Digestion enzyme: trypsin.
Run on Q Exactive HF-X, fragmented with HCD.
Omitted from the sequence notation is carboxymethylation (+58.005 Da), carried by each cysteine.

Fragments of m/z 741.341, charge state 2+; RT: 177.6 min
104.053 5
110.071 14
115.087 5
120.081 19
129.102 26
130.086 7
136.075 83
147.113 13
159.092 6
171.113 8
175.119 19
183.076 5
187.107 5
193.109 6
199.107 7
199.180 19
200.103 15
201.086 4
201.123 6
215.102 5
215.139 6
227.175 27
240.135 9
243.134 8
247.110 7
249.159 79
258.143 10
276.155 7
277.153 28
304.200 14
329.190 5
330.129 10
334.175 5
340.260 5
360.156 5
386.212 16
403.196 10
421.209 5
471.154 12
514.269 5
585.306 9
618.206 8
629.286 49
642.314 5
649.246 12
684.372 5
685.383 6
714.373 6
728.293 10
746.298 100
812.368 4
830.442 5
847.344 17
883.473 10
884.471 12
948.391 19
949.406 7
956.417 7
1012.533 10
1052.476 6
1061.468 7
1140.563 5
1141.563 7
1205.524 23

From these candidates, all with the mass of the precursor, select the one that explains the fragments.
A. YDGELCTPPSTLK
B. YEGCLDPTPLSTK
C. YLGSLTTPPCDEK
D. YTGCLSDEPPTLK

The answer is YLGSLTTPPCDEK, option C. Matched b and y ions per candidate: 1 for A, 1 for B, 11 for C and 1 for D.

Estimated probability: 0.90
Fragment ions: 129.102 y1-H2O, 130.086 y1-NH3, 136.075 Imm-Y, 147.113 y1, 171.113 internal-LG, 199.107 internal-TP, 201.123 internal-SL, 215.139 internal-LT, 249.159 a2, 258.143 y2-H2O, 276.155 y2, 277.153 b2, 334.175 b3, 403.196 b4-H2O, 421.209 b4, 471.154 internal-PPCD, 649.246 y5, 728.293 y6-H2O, 746.298 y6, 847.344 y7, 948.391 y8, 1061.468 y9, 1205.524 y11